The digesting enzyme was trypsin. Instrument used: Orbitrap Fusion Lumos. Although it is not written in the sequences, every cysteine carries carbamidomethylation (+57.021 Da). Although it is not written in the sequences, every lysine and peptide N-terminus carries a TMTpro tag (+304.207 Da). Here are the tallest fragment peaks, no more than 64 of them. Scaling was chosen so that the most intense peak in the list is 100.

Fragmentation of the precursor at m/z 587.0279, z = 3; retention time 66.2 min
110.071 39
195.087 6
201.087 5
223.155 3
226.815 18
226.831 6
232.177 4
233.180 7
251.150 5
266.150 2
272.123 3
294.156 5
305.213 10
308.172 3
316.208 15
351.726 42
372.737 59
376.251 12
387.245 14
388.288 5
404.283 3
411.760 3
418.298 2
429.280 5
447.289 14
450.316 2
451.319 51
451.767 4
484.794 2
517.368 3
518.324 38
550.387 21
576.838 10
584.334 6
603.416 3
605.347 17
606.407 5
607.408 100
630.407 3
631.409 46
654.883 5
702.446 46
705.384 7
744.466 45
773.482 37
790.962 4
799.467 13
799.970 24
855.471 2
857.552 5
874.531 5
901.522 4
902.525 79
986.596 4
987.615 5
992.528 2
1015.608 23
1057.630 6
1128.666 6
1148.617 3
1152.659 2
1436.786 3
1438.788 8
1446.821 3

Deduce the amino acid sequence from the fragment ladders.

Precursor m/z = 587.0279, charge = 3+, neutral mass = 1758.062 Da.

Here is the y series, read from the C-terminus and starting from water plus a proton (19.018):
y1 451.319: +432.301 = K(+304.21)
y2 550.387: +99.068 = V
y3 607.408: +57.021 = G
y4 744.466: +137.058 = H
y5 857.552: +113.086 = L/I
y6 986.596: +129.044 = E
y7 1057.630: +71.034 = A
y8 1128.666: +71.036 = A
From the last y ion up to MH+: 630.40 = an unread stretch

b series from the N-terminal end, starting value H+ (1.007):
b1 376.251: +375.244 = A with the terminal +304.21
b2 447.289: +71.038 = A
b3 518.324: +71.035 = A
b4 631.409: +113.085 = L/I
b5 702.446: +71.037 = A
b6 773.482: +71.036 = A
b7 902.525: +129.043 = E
b8 1015.608: +113.083 = L/I
b9 1152.659: +137.051 = H
Taking water and the last b ion from MH+ leaves 588.40 = possibly K(+304.21) + R

Record: peptide AAALAAEIHGVK, matched; mass 1758.065 Da, calculated. The ladders do not distinguish L from I.

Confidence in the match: high
Fragment annotation:
* 451.32 = y1
* 550.39 = y2
* 607.41 = y3
* 744.47 = y4
* 372.74 = y4++
* 857.55 = y5
* 429.28 = y5++
* 986.60 = y6
* 1057.63 = y7
* 1128.67 = y8
* 376.25 = b1
* 447.29 = b2
* 518.32 = b3
* 631.41 = b4
* 702.45 = b5
* 773.48 = b6
* 902.53 = b7
* 1015.61 = b8
* 1152.66 = b9
* 576.84 = b9++
* 605.35 = b10++
* 654.88 = b11++
* 484.79 = y6-H2O++
* 603.42 = a4
* 874.53 = a7
* 987.62 = a8
* 195.09 = int(HG)
* 201.09 = int(AE)
* 223.16 = int(IH-CO)
* 251.15 = int(IH)
* 272.12 = int(AAE)
* 294.16 = int(HGV)
* 308.17 = int(IHG)
* 110.07 = imm H
* 305.21 = tag ion